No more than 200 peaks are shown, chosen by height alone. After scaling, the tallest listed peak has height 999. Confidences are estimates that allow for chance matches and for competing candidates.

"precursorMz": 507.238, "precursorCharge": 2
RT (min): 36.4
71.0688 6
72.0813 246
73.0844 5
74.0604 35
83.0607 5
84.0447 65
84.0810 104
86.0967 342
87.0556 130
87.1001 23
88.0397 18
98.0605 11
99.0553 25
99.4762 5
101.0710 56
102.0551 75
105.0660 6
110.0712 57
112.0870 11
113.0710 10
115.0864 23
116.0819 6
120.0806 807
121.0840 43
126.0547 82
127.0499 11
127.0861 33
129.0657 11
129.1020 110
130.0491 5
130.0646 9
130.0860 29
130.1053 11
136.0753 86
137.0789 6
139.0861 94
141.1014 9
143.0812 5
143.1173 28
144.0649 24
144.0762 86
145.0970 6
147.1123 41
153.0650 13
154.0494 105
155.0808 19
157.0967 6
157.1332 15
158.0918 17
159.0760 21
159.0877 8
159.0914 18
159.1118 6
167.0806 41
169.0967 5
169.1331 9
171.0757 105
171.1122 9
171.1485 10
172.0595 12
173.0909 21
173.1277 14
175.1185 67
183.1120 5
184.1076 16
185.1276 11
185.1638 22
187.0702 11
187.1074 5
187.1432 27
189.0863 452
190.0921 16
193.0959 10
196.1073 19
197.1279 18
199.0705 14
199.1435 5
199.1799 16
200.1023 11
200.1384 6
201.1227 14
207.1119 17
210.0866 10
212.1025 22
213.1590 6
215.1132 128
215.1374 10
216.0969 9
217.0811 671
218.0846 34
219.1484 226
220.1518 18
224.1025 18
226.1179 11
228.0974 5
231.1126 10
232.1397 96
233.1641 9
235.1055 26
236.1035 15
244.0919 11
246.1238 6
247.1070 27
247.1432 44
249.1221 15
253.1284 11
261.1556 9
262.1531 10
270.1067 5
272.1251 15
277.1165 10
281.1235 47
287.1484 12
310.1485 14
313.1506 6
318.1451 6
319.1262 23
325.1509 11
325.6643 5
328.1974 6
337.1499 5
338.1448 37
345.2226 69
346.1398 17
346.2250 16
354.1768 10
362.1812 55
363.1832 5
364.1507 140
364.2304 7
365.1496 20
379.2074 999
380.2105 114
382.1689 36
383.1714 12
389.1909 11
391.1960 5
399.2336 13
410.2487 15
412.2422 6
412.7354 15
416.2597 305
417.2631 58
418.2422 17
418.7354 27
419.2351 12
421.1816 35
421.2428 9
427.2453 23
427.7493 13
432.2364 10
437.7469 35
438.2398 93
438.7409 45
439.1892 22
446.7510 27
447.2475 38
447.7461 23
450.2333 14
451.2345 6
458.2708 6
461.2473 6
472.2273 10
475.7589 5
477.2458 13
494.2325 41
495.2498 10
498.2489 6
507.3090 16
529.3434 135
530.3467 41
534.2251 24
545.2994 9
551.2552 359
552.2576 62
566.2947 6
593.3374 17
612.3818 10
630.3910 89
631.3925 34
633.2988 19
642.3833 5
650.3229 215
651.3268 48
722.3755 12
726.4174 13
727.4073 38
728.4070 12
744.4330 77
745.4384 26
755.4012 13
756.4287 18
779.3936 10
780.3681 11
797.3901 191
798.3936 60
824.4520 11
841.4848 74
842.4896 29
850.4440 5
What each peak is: no assignments
Sequence: unassigned
Observed mass: 1012.461 Da

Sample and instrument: The sample was prepared from Phaeodactylum tricornutum. The digestion used trypsin. MS instrument: Q Exactive Plus.